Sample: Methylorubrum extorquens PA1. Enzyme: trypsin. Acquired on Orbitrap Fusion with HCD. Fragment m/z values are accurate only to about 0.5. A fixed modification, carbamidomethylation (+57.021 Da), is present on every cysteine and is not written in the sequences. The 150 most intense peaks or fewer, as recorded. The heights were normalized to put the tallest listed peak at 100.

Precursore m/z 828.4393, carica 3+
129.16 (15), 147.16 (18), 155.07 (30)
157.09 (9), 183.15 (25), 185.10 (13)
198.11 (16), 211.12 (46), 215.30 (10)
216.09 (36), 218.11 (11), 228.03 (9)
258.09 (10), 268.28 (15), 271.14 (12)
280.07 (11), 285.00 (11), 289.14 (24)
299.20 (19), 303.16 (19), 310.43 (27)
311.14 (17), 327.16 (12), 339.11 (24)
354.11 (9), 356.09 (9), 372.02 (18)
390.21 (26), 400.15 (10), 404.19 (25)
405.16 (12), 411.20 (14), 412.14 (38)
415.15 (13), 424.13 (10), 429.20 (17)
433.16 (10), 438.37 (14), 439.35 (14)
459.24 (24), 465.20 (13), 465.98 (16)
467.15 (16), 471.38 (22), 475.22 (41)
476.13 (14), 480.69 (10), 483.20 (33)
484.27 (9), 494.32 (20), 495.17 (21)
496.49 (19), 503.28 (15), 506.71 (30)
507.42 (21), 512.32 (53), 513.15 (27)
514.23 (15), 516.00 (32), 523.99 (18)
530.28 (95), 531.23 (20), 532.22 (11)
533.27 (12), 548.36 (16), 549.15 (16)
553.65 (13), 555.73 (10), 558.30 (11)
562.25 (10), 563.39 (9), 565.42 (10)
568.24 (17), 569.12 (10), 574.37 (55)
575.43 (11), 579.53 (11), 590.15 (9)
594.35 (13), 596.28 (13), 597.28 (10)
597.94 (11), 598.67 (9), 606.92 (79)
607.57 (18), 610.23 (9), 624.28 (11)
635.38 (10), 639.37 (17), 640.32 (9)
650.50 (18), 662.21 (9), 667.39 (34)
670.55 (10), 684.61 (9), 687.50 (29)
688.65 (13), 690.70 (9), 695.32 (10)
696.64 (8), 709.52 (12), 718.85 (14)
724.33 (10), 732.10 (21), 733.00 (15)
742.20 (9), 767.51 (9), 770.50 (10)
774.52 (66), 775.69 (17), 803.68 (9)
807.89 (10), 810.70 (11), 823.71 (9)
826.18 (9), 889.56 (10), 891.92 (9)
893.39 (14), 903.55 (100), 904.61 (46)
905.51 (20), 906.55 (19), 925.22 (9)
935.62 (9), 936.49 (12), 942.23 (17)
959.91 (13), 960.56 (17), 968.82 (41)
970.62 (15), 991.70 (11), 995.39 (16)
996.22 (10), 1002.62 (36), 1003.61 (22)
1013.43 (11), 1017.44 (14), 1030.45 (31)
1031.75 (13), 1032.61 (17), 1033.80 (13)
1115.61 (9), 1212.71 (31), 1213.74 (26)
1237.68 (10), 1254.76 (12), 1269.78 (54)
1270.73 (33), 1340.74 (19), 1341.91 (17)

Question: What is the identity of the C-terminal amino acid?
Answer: Lysine (K)

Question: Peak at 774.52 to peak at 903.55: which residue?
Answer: The spacing comes out at 129.03. That corresponds to glutamate (E), residue mass 129.04.

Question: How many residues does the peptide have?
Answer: 26 residues in total.

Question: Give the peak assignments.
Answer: y4 404.19, y5 475.22, y6 574.37, y7 687.50, y8 774.52, y9 903.55, y10 1002.62, y12 1212.71, y12^2+ 606.92, y13 1269.78, y13^2+ 635.38, y14 1340.74, y20^2+ 968.82, b3 289.14, b4 390.21, b6 548.36, b11 1030.45, b11^2+ 516.00, y1-H2O 129.16, b2-H2O 157.09, b5-H2O 459.24, b6-H2O 530.28, y1 or a2 147.16, b3-H2O or y3-H2O 271.14, y11 or a12 1115.61, y5 isotope 476.13, y6 isotope 575.43, y7 isotope 688.65, y8 isotope 775.69, y9 isotope 904.61, y10 isotope 1003.61, y12 isotope 1213.74, y13 isotope 1270.73, y14 isotope 1341.91

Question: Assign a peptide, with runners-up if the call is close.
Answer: {"SSNTSAPSLNALAGPLVESLVADAAK": "99%"}

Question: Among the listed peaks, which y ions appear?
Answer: y4, y5, y6, y7, y8, y9, y10, y12, y13, y14 and y20.

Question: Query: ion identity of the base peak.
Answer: m/z 903.55 is due to y9, that is, the last 9 residues (ESLVADAAK), charge 1+.